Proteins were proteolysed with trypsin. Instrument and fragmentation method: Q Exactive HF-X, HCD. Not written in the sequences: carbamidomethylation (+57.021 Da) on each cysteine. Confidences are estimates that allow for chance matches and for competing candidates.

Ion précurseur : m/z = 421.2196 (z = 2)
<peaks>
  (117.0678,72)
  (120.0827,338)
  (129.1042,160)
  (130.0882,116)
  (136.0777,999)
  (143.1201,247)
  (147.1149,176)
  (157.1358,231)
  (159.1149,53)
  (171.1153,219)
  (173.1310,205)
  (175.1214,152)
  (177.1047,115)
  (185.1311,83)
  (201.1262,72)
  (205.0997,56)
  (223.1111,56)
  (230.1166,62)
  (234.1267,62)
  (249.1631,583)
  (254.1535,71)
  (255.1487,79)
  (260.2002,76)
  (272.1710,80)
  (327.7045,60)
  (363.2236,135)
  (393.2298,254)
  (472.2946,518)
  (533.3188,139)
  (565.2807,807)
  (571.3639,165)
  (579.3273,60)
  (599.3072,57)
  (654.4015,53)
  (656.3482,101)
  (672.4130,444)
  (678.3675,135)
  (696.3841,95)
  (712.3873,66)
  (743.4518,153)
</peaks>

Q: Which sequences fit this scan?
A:
1. YIGDFAR (confidence 90%)

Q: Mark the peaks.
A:
| m/z | ion |
|---|---|
| 136.0777 | immonium Y |
| 565.2807 | y(5) |
| 249.1631 | a(2) |
| 120.0827 | immonium F |
| 393.2298 | y(3) |
| 175.1214 | y(1) |
| 678.3675 | y(6) |

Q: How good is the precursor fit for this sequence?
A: Against the calculated m/z of 421.2138, the error is +13.8 ppm.